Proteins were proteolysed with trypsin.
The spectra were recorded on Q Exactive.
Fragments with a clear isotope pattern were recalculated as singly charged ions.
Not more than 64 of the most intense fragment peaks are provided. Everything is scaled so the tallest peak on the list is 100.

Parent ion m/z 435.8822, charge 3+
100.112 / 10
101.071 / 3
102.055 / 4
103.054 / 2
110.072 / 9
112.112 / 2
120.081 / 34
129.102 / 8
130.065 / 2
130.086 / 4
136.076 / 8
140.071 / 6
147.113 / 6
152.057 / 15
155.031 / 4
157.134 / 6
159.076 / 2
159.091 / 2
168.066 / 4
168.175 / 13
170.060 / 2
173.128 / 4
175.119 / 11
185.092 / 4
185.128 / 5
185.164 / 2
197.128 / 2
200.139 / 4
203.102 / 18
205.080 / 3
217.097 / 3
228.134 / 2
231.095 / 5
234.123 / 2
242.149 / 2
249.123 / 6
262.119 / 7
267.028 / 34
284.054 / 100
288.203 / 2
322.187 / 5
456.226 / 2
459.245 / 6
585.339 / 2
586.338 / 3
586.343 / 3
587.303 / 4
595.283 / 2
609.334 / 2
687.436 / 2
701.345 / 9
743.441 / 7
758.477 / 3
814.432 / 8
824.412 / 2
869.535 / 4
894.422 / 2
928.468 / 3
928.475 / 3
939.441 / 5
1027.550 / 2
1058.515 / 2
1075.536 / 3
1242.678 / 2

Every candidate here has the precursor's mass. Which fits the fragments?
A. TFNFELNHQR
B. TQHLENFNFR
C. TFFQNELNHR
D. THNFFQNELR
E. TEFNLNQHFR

E
Totals of matched b and y ions: 2 for A, 2 for B, 2 for C, 2 for D and 9 for E.

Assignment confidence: 0.99
What each peak is:
mz,ion
101.07,immonium Q
102.06,immonium E
110.07,immonium H
120.08,immonium F
175.12,y1
203.10,a2
231.10,b2
322.19,y2
456.23,y7-17^2
459.25,y3
587.30,y4
701.35,y5
814.43,y6
928.48,y7
1058.52,y8-17
1075.54,y8